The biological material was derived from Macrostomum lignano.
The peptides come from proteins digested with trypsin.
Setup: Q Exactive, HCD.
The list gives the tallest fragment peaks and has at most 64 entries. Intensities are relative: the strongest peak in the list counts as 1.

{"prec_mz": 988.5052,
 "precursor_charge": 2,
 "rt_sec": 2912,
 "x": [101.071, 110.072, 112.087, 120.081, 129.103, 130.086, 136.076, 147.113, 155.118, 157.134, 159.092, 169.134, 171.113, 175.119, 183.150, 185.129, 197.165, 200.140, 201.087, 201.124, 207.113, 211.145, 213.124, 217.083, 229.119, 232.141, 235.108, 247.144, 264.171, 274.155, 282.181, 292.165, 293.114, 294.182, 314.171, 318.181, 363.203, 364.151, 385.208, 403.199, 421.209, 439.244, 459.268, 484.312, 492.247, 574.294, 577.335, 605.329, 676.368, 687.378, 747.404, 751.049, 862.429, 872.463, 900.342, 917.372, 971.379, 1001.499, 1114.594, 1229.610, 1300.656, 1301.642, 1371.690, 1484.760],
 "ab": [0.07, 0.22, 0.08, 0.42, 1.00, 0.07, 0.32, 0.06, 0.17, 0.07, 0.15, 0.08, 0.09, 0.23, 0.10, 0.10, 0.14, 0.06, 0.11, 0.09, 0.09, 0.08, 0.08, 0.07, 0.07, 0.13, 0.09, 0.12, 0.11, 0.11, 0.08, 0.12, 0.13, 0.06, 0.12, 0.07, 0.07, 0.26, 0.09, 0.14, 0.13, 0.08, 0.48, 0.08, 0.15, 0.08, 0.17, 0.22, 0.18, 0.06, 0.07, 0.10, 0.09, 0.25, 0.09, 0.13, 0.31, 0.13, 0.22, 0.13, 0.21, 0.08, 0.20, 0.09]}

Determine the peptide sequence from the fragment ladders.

The precursor sits at m/z 988.5052 with charge 2+, so the neutral mass is 1974.996 Da.

Reading from the C-terminal end, the y series starts at water plus a proton (19.018):
y1 175.119: +156.101 = R
y2 232.141: +57.022 = G
y4 459.268: +227.127 = perhaps A + R, or L/I + N, or Q + V (order unknown)
y5 574.294: +115.026 = D
y6 687.378: +113.084 = L/I
y8 872.463: +185.085 = perhaps A + N, or G + Q (order unknown)
y9 1001.499: +129.036 = E
y10 1114.594: +113.095 = L/I
y11 1229.610: +115.016 = D
y12 1300.656: +71.046 = A
y13 1371.690: +71.034 = A
y14 1484.760: +113.070 = L/I
Difference between MH+ and the last y ion: 491.24 = a gap that this step does not resolve

b ions read from the N-terminal end; the starting point is a proton (1.007):
b2 292.165: +291.158 = perhaps K + Y (order unknown)
b3 421.209: +129.044 = E
b4 492.247: +71.038 = A
b5 605.329: +113.082 = L/I
b6 676.368: +71.039 = A
b7 747.404: +71.036 = A
b8 862.429: +115.025 = D

That gives [291.158 Da]EALAADLE[185.085 Da]LD[227.127 Da]GR; these steps do not settle the rest. L = Leu or Ile.

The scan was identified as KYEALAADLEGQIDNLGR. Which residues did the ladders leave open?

291.158: KY, 291.158 by calculation
185.085: GQ, 185.080 by calculation
227.127: NL, 227.127 by calculation
Peptide mass: 1975.001 Da (calculated).

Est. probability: 99%
Assigned peaks:
  459.27 y4
  136.08 immonium Y
  364.15 internal YEA
  872.46 y8
  175.12 y1
  1114.59 y10
  605.33 b5
  1300.66 y12
  1371.69 y13
  676.37 b6
  577.34 a5
  492.25 b4
  403.20 b3-H2O
  421.21 b3
  1001.50 y9
  293.11 internal YE
  232.14 y2
  1229.61 y11
  314.17 internal EAL
  292.17 b2
  201.09 internal EA
  274.16 b2-H2O
  264.17 a2
  185.13 internal AL
  385.21 internal EALA
  1484.76 y14
  201.12 internal DL-CO
  171.11 internal LG
  862.43 b8
  574.29 y5
  112.09 immonium R-NH3
  101.07 immonium Q
  229.12 internal DL
  747.40 b7
  157.13 internal AL-CO
  687.38 y6